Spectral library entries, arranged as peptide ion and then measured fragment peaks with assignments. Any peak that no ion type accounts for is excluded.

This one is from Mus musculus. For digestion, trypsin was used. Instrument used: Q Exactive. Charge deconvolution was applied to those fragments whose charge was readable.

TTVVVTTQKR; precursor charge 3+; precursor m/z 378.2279
158.092	22 <y(1)-NH3>
175.106	448 <a(2)>
175.120	123 <y(1)>
185.092	179 <b(2)-H2O>
203.103	279 <b(2)>
284.161	69 <b(3)-H2O>
286.188	27 <y(2)-NH3>
300.191	71 <internal-TVV>
303.214	55 <y(2)>
317.188	102 <y(5) 2+>
357.715	32 <y(6)-H2O 2+>
383.230	19 <b(4)-H2O>
431.271	104 <y(3)>
465.789	41 <y(8) 2+>
532.321	227 <y(4)>
615.353	20 <y(5)-H2O>
616.339	44 <y(5)-NH3>
633.367	872 <y(5)>
715.416	28 <y(6)-NH3>
732.437	999 <y(6)>
831.506	384 <y(7)>
Certainty: 0.99